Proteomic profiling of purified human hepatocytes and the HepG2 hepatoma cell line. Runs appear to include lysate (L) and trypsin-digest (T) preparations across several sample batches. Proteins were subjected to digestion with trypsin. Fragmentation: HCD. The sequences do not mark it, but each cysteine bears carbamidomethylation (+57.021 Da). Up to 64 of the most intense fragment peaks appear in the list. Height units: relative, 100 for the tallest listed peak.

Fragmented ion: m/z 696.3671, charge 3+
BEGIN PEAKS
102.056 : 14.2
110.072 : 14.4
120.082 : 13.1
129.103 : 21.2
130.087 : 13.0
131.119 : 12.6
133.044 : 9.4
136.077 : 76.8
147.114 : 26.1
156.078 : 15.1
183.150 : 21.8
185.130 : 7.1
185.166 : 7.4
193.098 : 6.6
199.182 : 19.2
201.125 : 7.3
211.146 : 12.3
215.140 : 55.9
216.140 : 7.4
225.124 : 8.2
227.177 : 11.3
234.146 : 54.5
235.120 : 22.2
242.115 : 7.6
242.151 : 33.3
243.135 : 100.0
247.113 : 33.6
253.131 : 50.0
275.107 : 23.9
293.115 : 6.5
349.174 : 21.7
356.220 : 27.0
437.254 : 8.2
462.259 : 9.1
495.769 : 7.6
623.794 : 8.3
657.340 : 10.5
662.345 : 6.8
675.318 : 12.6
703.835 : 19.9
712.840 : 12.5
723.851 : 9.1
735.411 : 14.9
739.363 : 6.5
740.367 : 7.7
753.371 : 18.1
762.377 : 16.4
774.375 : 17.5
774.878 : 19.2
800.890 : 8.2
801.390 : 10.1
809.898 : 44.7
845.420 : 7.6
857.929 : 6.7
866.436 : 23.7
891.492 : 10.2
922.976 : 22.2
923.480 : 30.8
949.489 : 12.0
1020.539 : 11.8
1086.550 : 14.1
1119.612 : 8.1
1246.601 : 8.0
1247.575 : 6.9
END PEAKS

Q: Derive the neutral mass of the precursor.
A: 2086.079 Da, from (m/z − 1.00728) × 3.

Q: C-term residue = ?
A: Lysine [K].

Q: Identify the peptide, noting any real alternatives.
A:
* IQ(deam)IIATSLCHTDATVIDSK (high, 99%)

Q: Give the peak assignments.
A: imm H (110.072), y1-18 (129.103), y1-17 (130.087), imm C(cam) (133.044), y1 (147.114), internal-IA (185.130), internal-II-28 (199.182), internal-SL (201.125), a2 (215.140), b2-18 (225.124), internal-II (227.177), y2 (234.146), b2 (243.135), y3 (349.174), b3 (356.220), y4 (462.259), y11^2 (623.794), y13^2 (723.851), y14^2 (774.375), y14^2 13C (774.878), y15-18^2 (800.890), y15-18^2 13C (801.390), y15^2 (809.898), y16-17^2 (857.929), y16^2 (866.436), y17^2 (922.976), y17^2 13C (923.480), y9 (949.489), y10 (1086.550)

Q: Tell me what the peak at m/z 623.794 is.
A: m/z 623.794 represents y11^2, namely the last 11 residues (CHTDATVIDSK), charge 2+.